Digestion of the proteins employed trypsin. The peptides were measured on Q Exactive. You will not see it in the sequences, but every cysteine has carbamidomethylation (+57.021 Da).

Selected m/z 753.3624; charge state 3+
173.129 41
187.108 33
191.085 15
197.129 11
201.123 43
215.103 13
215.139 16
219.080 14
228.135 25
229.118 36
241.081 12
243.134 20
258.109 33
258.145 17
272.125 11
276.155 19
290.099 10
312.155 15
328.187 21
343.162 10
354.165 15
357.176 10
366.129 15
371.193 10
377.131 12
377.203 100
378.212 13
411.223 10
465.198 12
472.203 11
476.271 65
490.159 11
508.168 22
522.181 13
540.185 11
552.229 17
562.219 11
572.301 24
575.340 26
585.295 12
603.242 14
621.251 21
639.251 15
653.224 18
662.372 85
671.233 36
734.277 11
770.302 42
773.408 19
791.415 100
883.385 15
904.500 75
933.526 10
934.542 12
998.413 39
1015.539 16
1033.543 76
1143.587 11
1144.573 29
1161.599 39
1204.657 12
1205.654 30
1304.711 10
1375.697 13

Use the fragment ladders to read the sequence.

For precursor m/z 753.3624 and charge 3+: neutral mass 2257.065 Da.

Starting from water plus a proton (19.018), the y series reads from the C-terminus:
y2 276.155: +257.137 = a gap, perhaps E + K, or R + T
y3 377.203: +101.048 = T
y4 476.271: +99.068 = V
y5 575.340: +99.069 = V
y6 662.372: +87.032 = S
y7 791.415: +129.043 = E
y8 904.500: +113.085 = L/I
y9 1033.543: +129.043 = E
y10 1161.599: +128.056 = Q
y12 1375.697: +214.098 = a gap, perhaps D + V
Step from the final y ion to the whole peptide (MH+): 882.38 = an unresolved gap

b ions read from the N-terminal end; the starting point is a proton (1.007):
b2 219.080: +218.073 = a gap, perhaps A + M(+15.99), or M + S
b? 508.168: +289.088 = a gap, perhaps C(+57.02) + E
b? 671.233: +163.065 = Y
b? 770.302: +99.069 = V
b? 883.385: +113.083 = L/I
b? 998.413: +115.028 = D

The complement of y 1161.599 lies 99.07 from b 998.413: V

That gives [gap 218.073][gap 289.088]YVLDVQELESVVT[gap 257.137]; these steps do not settle the rest. I and L are not distinguished.

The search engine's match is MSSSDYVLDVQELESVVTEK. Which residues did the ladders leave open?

218.073 = MS (calculated 218.073)
289.088 = SSD (calculated 289.091)
257.137 = EK (calculated 257.138)
Total: 2257.067 Da calculated, 2257.065 Da from the precursor.

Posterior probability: 99%
What each peak is:
377.203	y3
791.415	y7
662.372	y6
1033.543	y9
904.500	y8
476.271	y4
201.123	int. VT
770.302	b7
173.129	int. VT-CO
1161.599	y10
998.413	b9
229.118	int. LD
671.233	b6
187.108	int. SV
258.109	int. QE
1144.573	y10-NH3
575.340	y5
228.135	int. VQ
572.301	y10-H2O++
508.168	b5
328.187	int. VLD
243.134	int. EL
773.408	y7-H2O
276.155	y2
653.224	b6-H2O
258.145	y2-H2O
215.139	int. EL-CO
1015.539	y9-H2O
366.129	int. SDY
883.385	b8
191.085	a2
219.080	b2
1375.697	y12
215.103	int. DV
377.131	int. SSSD
465.198	int. SDYV
490.159	b5-H2O
472.203	int. DVQE
1143.587	y10-H2O
343.162	int. DVQ
371.193	int. QEL
357.176	int. VQE
290.099	int. SSD